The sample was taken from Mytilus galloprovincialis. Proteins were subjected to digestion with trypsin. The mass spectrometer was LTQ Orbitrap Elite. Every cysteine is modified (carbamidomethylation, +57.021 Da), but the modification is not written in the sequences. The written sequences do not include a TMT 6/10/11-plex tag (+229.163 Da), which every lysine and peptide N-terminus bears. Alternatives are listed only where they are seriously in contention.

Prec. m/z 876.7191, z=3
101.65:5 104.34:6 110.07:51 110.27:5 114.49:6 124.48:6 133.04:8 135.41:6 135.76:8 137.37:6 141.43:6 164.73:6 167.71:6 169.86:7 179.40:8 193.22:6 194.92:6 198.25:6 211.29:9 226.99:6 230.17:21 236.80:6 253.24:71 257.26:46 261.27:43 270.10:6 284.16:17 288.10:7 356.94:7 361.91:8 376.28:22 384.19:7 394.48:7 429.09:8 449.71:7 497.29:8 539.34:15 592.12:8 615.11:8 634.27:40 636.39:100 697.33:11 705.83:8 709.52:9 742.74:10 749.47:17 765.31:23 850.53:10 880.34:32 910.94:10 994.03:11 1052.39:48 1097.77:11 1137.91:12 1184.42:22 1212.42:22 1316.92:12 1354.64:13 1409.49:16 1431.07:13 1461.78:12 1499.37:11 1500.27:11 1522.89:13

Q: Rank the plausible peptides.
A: CEDMN(+0.98)GDCHGDQETLPYK
Confidence: firm

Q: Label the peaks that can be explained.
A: 376.28 [y(1)], 539.34 [y(2)], 636.39 [y(3)], 749.47 [y(4)], 634.27 [b(3)], 765.31 [b(4)], 880.34 [b(5)], 1052.39 [b(7)], 1212.42 [b(8)], 1184.42 [a(8)], 110.07 [imm(H)], 133.04 [imm(C(cam))], 230.17 [whole tag]

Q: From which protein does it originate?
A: Uncharacterized protein (MGAL_10B061575, A0A8B6EA84), residues 269 to 286.

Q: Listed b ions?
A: b3, b4, b5, b7 and b8.

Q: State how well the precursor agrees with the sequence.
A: That is an error of +0.4 ppm, since the calculated m/z is 876.7187.

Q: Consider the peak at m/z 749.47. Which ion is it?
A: Ion: y(4). m/z: 749.47. Corresponds to the last 4 residues (LPYK), charge 1+.